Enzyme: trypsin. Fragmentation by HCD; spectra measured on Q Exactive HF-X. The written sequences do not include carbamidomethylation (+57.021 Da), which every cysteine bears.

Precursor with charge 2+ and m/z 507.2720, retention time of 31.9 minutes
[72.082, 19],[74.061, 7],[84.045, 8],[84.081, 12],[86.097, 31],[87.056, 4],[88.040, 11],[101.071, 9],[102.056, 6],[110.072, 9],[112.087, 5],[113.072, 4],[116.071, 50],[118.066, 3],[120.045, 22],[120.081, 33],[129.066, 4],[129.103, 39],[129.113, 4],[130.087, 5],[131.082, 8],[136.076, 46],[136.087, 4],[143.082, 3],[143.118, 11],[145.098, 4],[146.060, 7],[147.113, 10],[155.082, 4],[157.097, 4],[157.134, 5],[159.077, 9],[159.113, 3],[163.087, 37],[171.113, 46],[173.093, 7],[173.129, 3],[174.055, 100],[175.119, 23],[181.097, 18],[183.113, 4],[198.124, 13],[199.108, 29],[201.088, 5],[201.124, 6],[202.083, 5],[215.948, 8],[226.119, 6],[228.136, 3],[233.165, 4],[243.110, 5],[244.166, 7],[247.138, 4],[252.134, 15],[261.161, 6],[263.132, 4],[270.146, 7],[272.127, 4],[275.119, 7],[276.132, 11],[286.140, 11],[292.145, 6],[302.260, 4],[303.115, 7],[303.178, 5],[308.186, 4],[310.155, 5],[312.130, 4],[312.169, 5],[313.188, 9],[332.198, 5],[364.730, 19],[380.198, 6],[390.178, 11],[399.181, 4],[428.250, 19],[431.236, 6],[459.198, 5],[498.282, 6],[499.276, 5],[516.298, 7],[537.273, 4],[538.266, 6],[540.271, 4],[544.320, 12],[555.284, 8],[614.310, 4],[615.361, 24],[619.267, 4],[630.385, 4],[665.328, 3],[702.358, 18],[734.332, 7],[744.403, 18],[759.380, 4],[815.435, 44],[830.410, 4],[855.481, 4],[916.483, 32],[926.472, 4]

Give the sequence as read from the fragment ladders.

Taking the precursor at m/z 507.2720 with its charge of 2+, we get a neutral mass of 1012.529 Da.

With water plus a proton (19.018) as the starting point, the y ladder from the C-terminus reads:
y1 175.119: +156.101 = R
y2 303.178: +128.059 = Q
y3 431.236: +128.058 = Q
y4 544.320: +113.084 = L/I
y5 615.361: +71.041 = A
y6 744.403: +129.042 = E
y7 815.435: +71.032 = A
y8 916.483: +101.048 = T
Subtracting the last y ion from MH+: 97.05 = P

b ladder from the N-terminus, baseline proton = 1.007:
b2 199.108: +198.101 = a gap that may be P + T (this step gives no order)
b3 270.146: +71.038 = A
b4 399.181: +129.035 = E

PTAEALQQR matches; calculated mass 1012.530 Da. Caveat: nothing in these steps tells L from I.

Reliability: high
Labelled peaks: 74.061 imm. T; 84.045 imm. E-H2O; 86.097 imm. L/I; 101.071 imm. Q; 102.056 imm. E; 112.087 imm. R-NH3; 129.113 imm. R; 171.113 a2; 175.119 y1; 181.097 b2-H2O; 199.108 b2; 252.134 b3-H2O; 270.146 b3; 272.127 internal AEA; 303.178 y2; 308.186 y5^2; 313.188 internal ALQ; 399.181 b4; 431.236 y3; 544.320 y4; 615.361 y5; 744.403 y6; 815.435 y7; 916.483 y8